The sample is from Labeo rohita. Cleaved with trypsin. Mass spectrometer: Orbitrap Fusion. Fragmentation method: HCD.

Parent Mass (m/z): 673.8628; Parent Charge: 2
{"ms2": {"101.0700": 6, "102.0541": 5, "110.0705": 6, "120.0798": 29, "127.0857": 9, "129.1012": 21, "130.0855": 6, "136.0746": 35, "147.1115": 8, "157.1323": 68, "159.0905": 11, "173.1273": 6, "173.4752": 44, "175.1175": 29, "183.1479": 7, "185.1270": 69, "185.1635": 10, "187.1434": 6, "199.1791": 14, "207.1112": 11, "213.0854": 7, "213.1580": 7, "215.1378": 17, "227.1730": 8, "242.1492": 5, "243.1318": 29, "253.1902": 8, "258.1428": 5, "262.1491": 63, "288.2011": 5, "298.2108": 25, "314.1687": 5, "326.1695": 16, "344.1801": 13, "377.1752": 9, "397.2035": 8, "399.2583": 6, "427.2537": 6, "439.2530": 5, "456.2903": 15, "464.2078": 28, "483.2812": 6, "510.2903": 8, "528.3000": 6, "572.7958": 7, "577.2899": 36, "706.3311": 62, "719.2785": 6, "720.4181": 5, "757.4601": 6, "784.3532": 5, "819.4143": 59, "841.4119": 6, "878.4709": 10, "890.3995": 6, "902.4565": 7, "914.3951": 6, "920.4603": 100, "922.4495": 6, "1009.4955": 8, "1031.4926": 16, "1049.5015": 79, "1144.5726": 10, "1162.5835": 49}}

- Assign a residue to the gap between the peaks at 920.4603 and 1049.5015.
  Here the gap is 129.0412, a match for glutamate (E) with its residue mass of 129.0426.

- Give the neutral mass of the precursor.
  1345.711 Da [(m/z − 1.00728) × 2].

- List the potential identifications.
  ALLETLELSDSR (high)

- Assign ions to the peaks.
  920.46 (y8) | 1049.50 (y9) | 185.13 (b2) | 157.13 (a2) | 262.15 (y2) | 706.33 (y6) | 819.41 (y7) | 1162.58 (y10) | 577.29 (y5) | 243.13 (LE internal) | 175.12 (y1) | 464.21 (y4) | 298.21 (b3) | 215.14 (TL internal) | 326.17 (LET-H2O internal) | 1031.49 (y9-H2O) | 199.18 (LL-CO internal) | 344.18 (LET internal) | 1144.57 (y10-H2O) | 377.18 (y3) | 510.29 (b5-H2O) | 227.17 (LL internal) | 572.80 (y10-H2O++) | 902.46 (y8-H2O) | 187.14 (TL-CO internal) | 528.30 (b5) | 399.26 (a4) | 427.25 (b4) | 102.05 (immonium E)

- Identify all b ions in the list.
  b2, b3, b4 and b5.

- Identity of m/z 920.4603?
  You are looking at y8 at m/z 920.4603, which corresponds to the last 8 residues (TLELSDSR), charge 1+.